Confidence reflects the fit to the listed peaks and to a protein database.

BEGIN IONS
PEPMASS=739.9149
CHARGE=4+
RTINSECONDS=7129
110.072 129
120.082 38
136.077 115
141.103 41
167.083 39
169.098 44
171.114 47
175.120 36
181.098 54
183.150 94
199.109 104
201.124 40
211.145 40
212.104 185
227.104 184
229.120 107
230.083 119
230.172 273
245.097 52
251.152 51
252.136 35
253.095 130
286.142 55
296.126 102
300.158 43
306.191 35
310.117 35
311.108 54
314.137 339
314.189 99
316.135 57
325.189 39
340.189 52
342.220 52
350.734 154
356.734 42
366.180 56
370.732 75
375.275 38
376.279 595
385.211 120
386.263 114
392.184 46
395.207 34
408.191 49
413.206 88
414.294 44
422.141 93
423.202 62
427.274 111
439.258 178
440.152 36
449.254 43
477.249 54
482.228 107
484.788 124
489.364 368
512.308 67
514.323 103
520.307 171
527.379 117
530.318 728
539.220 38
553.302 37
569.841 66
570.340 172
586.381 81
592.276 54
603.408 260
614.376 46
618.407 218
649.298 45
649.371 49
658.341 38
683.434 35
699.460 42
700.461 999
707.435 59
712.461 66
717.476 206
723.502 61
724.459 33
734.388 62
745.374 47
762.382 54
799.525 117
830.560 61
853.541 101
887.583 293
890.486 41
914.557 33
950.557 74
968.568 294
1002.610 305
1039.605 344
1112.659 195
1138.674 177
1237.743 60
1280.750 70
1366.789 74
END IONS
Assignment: (+229.16)-GVQP(+15.99)LLDAVVEYM(+15.99)PAPTDVPNIK(+229.16) 0.55
Observed mass: 2955.630 Da
Ions assigned:
y1 +K(+229.16)	376.279
y2 +I	489.364
y3 +N	603.408
y4 +P	700.461
y4 2+	350.734
y5 +V	799.525
y6 +D	914.557
y8 +PT	1112.659
y10 +PA	1280.750
b2 +(+229.16)-GV	386.263
b3 +Q	514.323
b6 +P(+15.99)LL	853.541
b7 +D	968.568
b8 +A	1039.605
b9 +V	1138.674
b10 +V	1237.743
b11 +E	1366.789
y3-NH3	586.381
y4-NH3	683.434
y4-NH3 2+	342.220
b7-H2O	950.557
int DAV	286.142
int PTD-H2O	296.126
int LDA	300.158
int PTD	314.137
int M(+15.99)PA	316.135
int PNI	325.189
int DAVV	385.211
int VEY	392.184
int PTDV	413.206
int EYM(+15.99)-H2O	422.141
int EYM(+15.99)	440.152
int PAPTD	482.228
int VEYM(+15.99)	539.220
imm. Y	136.077
whole tag	230.172

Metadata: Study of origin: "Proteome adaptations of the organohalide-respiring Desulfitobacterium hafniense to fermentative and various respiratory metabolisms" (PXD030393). Sample origin: Desulfitobacterium hafniense DCB-2. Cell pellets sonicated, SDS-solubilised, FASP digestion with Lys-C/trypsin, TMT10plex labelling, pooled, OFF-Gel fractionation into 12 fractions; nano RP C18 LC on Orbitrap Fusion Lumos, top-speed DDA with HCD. Proteins were subjected to digestion with trypsin. Run on Orbitrap Fusion Lumos, fragmented with HCD.